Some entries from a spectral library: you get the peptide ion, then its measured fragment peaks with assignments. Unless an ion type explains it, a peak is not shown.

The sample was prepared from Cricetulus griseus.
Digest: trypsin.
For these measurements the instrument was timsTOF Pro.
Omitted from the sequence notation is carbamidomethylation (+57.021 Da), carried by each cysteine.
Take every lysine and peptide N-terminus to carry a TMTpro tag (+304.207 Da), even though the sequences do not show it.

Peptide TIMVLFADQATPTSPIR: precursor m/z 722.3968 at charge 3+
1) mass=120.081 height=100 ann=F immonium
2) mass=385.259 height=9 ann=y_3
3) mass=519.348 height=23 ann=b_2
4) mass=650.382 height=82 ann=b_3
5) mass=670.381 height=40 ann=y_6
6) mass=749.454 height=67 ann=b_4
7) mass=771.433 height=27 ann=y_7
8) mass=842.469 height=18 ann=y_8
9) mass=862.537 height=70 ann=b_5
Assignment confidence: fairly high

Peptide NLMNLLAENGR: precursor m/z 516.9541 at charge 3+
1) mass=175.121 height=15 ann=y_1
2) mass=391.262 height=14 ann=a_1
3) mass=419.256 height=79 ann=b_1
4) mass=475.223 height=17 ann=y_4
5) mass=504.347 height=30 ann=a_2
6) mass=532.340 height=100 ann=b_2
7) mass=546.262 height=77 ann=y_5
8) mass=659.346 height=54 ann=y_6
9) mass=663.381 height=30 ann=b_3
10) mass=749.425 height=12 ann=a_4
11) mass=777.422 height=31 ann=b_4
12) mass=886.476 height=15 ann=y_8
Assignment confidence: high